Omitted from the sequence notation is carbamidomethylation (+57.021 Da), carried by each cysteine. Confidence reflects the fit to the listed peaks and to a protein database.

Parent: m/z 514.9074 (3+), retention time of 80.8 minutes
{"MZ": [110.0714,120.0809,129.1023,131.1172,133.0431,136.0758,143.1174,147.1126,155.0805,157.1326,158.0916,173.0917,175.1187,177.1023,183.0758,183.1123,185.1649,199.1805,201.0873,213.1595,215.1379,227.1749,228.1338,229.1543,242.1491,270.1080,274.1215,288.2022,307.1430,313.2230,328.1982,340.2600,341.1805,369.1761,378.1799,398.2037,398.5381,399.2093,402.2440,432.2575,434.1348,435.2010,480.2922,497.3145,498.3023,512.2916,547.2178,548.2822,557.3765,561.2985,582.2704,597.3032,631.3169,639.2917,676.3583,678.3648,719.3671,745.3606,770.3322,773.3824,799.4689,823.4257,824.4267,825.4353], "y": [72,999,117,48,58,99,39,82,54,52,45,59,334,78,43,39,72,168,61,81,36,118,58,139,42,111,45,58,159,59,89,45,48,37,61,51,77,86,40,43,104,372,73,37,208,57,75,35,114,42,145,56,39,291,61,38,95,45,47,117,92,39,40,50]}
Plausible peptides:
1. IILCTGDMGFGACK | 99%
PTMs: only the fixed ones
Mass error: -2.4 ppm
Share of listed intensity explained: 47%
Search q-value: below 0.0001
Taxon: Escherichia coli
Precursor neutral mass: 1541.700 Da
Ions assigned:
- y1, 147.1126
- y2, 307.1430
- y3, 378.1799
- y4, 435.2010
- y5, 582.2704
- y6, 639.2917
- y7, 770.3322
- b2, 227.1749
- b3, 340.2600
- b7, 773.3824
- y1-H2O, 129.1023
- a2, 199.1805
- int(LC), 274.1215
- int(CTGD), 434.1348
- immonium F, 120.0809
- immonium C(cam), 133.0431

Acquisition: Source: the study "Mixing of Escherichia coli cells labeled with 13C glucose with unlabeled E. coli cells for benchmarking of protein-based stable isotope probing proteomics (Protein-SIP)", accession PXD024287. The biological material was derived from Escherichia coli. The proteins underwent trypsin digestion. Acquisition details: instrument Q Exactive Plus, fragmentation HCD.